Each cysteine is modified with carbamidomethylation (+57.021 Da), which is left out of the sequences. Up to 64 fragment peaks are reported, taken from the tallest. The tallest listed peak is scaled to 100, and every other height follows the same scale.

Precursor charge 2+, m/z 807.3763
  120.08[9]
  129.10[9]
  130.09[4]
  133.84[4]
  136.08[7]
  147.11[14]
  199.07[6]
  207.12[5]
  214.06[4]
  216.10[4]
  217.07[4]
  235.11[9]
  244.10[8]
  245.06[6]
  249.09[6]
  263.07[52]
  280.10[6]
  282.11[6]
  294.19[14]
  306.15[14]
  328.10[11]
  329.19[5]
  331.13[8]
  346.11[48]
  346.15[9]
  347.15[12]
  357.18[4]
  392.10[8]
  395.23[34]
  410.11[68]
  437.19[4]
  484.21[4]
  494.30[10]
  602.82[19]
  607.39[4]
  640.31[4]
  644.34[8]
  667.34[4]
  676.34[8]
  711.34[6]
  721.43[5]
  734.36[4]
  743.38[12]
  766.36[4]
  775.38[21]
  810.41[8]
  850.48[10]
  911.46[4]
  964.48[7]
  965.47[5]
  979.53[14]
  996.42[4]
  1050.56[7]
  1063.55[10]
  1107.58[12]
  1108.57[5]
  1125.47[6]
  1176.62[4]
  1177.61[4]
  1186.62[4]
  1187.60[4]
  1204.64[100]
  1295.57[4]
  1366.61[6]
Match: M[+15.9949]DM[+15.9949]PGAEENLVTFK
Posterior probability: 99%
Also possible: n/a
Formula: C68H108N16O25S2
Precursor mass error: +16.6 ppm
Cleavages seen: 11 of 13
Measured neutral mass: 1612.738 Da
What each peak is: 1204.64 is y11; 410.11 is b3; 263.07 is b2; 395.23 is y3; 775.38 is precursor-CH4SO++; 602.82 is y11++; 294.19 is y2; 147.11 is y1; 979.53 is y8; 1107.58 is y10; 494.30 is y4; 850.48 is y7; 129.10 is y1-H2O; 120.08 is imm F; 676.34 is y12++; 392.10 is b3-H2O; 644.34 is y12-CH4SO++; 244.10 is int. EN; 1050.56 is y9; 199.07 is b2-CH4SO; 245.06 is b2-H2O; 130.09 is y1-NH3; 357.18 is int. ENL; 216.10 is int. EN-CO; 607.39 is y5; 667.34 is y12-H2O++; 484.21 is int. PGAEE; 1187.60 is y11-NH3

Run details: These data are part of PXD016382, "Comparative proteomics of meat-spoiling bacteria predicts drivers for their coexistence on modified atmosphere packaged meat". The sample: material: bacterial cells; medium: meat simulation medium; time: exponential growth phase. Proteins were subjected to digestion with trypsin. For these measurements the instrument was Q Exactive HF-X and fragmentation was done by HCD.